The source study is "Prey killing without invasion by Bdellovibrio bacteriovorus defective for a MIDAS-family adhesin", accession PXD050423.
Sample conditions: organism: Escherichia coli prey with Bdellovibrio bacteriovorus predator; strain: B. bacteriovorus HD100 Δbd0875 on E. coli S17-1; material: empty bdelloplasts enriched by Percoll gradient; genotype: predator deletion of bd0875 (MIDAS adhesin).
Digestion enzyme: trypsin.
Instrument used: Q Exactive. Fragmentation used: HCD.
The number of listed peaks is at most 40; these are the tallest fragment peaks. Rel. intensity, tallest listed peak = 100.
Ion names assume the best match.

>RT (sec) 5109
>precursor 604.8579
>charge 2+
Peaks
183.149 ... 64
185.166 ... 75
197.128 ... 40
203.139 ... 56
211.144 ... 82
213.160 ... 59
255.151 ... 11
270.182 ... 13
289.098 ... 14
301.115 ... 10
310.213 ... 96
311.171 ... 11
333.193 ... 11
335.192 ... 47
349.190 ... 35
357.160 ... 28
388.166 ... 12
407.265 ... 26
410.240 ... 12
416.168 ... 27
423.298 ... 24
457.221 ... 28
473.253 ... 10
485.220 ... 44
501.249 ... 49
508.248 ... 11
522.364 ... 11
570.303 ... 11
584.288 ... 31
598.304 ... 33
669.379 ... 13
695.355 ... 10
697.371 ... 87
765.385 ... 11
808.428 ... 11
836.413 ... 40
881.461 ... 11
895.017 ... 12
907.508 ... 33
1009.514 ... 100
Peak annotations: y2 +IA 203.14, b2 +IV 213.16, b5 +AGC[+57.0215] 501.25, b6 +P 598.30, b7 +V 697.37, b9 +PI 907.51, a2 185.17, a5 473.25, a7 669.38, internal-AGC[+57.0215] 289.10, internal-VPI 310.21, internal-C[+57.0215]PV 357.16, internal-VAGC[+57.0215] 388.17, internal-PVPI 407.27, internal-PIVI 423.30
Leading candidate: IVAGC[+57.0215]PVPIVIA
Confidence in the match: 0.99
Could also be: none found
Modified residues: carbamidomethylation on C5 | Chemical formula: C56H97N13O14S | Calculated monoisotopic mass: 1207.6999 Da | Mass error: +1.1 ppm | Precursor neutral mass: 1207.701 Da | Residues whose order the peaks leave open: I1-V2, A3-C5, P8-I9, I11-A12